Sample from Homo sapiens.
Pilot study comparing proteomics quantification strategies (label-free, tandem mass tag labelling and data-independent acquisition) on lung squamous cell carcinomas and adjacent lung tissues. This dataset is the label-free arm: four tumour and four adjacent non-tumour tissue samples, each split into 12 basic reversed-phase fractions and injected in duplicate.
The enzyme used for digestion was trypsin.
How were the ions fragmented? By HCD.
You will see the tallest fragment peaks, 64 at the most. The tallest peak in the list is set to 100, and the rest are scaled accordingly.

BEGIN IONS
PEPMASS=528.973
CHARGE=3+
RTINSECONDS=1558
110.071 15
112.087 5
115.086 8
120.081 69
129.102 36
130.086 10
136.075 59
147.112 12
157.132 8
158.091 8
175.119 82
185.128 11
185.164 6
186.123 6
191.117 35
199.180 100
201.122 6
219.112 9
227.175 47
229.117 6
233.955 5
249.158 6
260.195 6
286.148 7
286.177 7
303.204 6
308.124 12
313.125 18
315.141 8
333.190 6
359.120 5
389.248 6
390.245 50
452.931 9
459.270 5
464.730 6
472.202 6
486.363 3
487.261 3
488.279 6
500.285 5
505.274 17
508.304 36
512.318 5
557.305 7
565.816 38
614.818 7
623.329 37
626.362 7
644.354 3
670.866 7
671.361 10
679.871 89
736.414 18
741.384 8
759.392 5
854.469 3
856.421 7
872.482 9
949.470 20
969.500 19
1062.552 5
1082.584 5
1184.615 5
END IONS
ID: LLIDDQLLRN[+0.9840]SKR
Certainty: 0.99
Modified residues: deamidation on N10 | Share of listed intensity explained: 54% | Bonds covered: 8 of 12 | Protein match: Laminin subunit alpha-3 (LAMA3, Q16787) | Location: 2862-2874 | Measured neutral mass: 1583.897 Da | Residues the ladder does not order: Q6-R9, S11-K12
Fragment annotation: [(112.087, "Imm-R-NH3"), (158.091, "y1-NH3"), (175.119, "y1"), (199.180, "a2"), (201.122, "int(ID-CO)"), (227.175, "b2"), (229.117, "int(ID)"), (359.120, "int(DDQ)"), (390.245, "y3"), (472.202, "int(IDDQ)"), (487.261, "y4-H2O"), (505.274, "y4"), (508.304, "y8++"), (557.305, "y9-NH3++"), (565.816, "y9++"), (614.818, "y10-NH3++"), (623.329, "y10++"), (670.866, "y11-H2O++"), (671.361, "y11-NH3++"), (679.871, "y11++"), (736.414, "y12++")]